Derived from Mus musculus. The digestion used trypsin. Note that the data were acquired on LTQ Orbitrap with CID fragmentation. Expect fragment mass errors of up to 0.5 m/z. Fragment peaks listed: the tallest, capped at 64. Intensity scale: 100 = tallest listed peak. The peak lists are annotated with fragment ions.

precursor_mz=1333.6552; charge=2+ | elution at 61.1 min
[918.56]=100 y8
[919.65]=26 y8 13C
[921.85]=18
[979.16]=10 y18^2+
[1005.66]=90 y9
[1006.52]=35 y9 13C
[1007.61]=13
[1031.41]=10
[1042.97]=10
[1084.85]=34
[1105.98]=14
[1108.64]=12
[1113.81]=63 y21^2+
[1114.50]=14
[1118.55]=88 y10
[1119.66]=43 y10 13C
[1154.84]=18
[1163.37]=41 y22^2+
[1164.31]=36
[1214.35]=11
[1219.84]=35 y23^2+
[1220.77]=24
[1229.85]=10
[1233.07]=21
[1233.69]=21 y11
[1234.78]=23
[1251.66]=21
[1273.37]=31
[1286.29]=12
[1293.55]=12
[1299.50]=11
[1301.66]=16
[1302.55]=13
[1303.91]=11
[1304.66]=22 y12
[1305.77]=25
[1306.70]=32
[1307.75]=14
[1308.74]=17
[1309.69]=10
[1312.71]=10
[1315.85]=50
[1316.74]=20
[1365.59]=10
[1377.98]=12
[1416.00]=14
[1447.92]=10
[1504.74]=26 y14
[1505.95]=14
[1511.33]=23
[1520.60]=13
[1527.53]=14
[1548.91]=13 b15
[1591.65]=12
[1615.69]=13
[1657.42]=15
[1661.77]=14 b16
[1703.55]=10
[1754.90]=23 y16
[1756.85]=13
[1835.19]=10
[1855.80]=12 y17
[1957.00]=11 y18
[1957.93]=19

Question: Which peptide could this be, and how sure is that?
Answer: EVIVGPDTTSYSLADLSPSTHYSAR (prob. 0.99)

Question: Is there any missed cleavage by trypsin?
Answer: None.

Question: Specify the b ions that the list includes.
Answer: b15 and b16.

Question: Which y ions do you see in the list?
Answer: y8, y9, y10, y11, y12, y14, y16, y17, y18, y21, y22 and y23.

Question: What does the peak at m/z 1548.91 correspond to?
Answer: m/z 1548.91 is identified as b15, representing the first 15 residues (EVIVGPDTTSYSLAD), charge 1+.